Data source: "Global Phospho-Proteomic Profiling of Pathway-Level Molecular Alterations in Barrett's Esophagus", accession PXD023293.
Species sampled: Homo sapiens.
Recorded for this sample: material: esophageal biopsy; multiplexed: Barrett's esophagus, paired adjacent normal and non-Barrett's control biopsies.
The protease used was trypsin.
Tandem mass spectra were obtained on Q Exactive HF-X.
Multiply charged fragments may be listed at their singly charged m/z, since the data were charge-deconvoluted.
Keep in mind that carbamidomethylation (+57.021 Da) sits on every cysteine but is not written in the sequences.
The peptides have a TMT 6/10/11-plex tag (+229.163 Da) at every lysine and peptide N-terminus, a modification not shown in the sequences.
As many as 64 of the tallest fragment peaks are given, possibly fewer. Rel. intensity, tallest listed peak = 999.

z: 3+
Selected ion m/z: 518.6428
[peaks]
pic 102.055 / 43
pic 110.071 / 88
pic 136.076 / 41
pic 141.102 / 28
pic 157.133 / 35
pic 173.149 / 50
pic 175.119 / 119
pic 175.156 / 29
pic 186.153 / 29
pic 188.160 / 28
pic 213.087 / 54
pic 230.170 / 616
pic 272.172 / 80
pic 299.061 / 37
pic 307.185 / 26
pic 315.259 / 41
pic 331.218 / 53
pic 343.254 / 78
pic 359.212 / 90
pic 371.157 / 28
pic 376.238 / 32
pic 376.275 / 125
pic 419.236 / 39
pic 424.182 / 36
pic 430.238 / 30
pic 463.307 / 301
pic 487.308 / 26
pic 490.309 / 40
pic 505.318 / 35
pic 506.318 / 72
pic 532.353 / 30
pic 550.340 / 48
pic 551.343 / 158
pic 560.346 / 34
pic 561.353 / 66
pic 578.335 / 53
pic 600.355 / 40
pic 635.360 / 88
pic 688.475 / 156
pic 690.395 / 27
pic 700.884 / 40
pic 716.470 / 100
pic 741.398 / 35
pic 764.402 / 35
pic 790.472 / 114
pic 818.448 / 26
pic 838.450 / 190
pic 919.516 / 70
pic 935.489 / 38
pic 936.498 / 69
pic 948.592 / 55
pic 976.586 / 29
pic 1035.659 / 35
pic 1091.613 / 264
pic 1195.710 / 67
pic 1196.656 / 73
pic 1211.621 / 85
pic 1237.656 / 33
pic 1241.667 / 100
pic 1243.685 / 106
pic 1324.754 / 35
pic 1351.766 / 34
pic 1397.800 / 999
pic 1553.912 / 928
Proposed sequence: EKPYDSK (0.99)
PTMs: only the fixed ones
Monoisotopic mass: 1552.9069 Da
Matched intensity: 48%
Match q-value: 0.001
Protein's organism: Homo sapiens
Observed mass: 1552.907 Da
Order not fixed by the main ion series: none
Assignments:
| m/z | ion |
|---|---|
| 102.06 | Imm-E |
| 136.08 | Imm-Y |
| 230.17 | whole tag |
| 331.22 | a1 |
| 359.21 | b1 |
| 376.28 | y1 |
| 463.31 | y2 |
| 578.34 | y3 |
| 688.48 | a2 |
| 716.47 | b2 |
| 741.40 | y4 |
| 838.45 | y5 |
| 948.59 | a4 |
| 976.59 | b4 |
| 1091.61 | b5 |
| 1195.71 | y6 |
| 1553.91 | p |